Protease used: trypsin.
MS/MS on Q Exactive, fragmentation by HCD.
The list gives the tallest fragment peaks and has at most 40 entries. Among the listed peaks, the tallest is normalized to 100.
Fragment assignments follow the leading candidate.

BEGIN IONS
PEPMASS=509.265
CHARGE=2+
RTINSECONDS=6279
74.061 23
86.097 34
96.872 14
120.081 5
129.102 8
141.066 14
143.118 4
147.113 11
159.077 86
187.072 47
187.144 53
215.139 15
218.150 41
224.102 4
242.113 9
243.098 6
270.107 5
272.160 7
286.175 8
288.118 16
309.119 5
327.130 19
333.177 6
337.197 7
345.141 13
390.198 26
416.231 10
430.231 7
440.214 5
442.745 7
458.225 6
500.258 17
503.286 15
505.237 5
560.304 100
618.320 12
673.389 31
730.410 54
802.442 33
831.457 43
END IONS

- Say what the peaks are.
  147.113 [y1], 218.150 [y2], 333.177 [y3], 390.198 [y4], 503.286 [y5], 560.304 [y6], 673.389 [y7], 337.197 [y7^2+], 730.410 [y8], 831.457 [y9], 416.231 [y9^2+], 187.072 [b2], 288.118 [b3], 345.141 [b4], 458.225 [b5], 129.102 [y1-18], 442.745 [y10-18^2+], 270.107 [b3-18], 327.130 [b4-18], 440.214 [b5-18], 159.077 [a2], 430.231 [a5], 500.258 [p-18^2+], 272.160 [internal TGL], 74.061 [imm T], 86.097 [imm L/I]

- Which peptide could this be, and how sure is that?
  N(deam)ATGLGLGDAK (very strong)

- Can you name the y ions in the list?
  y1, y2, y3, y4, y5, y6, y7, y8 and y9.